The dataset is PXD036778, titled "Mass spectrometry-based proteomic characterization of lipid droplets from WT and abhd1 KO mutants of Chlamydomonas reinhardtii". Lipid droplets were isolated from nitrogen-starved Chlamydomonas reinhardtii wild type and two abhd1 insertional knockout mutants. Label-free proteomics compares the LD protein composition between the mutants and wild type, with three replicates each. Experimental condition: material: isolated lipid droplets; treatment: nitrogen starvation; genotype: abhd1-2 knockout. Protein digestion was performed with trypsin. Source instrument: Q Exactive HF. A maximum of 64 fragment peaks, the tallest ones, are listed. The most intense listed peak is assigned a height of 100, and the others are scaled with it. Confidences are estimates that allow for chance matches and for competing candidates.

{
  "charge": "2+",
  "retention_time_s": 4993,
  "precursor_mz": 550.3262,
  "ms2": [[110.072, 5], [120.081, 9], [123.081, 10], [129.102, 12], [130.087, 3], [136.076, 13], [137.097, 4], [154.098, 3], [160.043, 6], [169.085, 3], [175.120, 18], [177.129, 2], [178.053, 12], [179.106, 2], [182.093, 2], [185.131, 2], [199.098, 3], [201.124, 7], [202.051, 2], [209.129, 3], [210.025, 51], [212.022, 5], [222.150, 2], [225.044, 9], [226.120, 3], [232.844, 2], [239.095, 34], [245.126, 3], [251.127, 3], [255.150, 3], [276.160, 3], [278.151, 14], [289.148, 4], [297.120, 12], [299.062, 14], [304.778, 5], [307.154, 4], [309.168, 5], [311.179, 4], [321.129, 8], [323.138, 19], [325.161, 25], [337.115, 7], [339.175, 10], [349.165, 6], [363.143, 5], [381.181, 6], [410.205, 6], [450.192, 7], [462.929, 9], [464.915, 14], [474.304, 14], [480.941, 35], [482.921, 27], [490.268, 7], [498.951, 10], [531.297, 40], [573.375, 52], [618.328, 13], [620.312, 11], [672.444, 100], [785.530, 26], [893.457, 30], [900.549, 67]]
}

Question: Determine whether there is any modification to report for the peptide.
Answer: None.

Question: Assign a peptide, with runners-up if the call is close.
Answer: QADIVVVLSR, probability 99%

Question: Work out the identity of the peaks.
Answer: 672.444 (y_6) | 900.549 (y_8) | 573.375 (y_5) | 785.530 (y_7) | 175.120 (y_1) | 474.304 (y_4) | 297.120 (b_3-H2O) | 410.205 (b_4-H2O) | 245.126 (y_2-NH3) | 182.093 (b_2-H2O)

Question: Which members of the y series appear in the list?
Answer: y1, y4, y5, y6, y7 and y8.

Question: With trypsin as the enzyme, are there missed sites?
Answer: The peptide contains none.

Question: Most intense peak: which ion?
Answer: The peak at m/z 672.444 comes from y_6, that is, the last 6 residues (VVVLSR), charge 1+.

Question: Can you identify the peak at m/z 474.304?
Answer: Peak at m/z 474.304, assigned y_4: the last 4 residues (VLSR), charge 1+.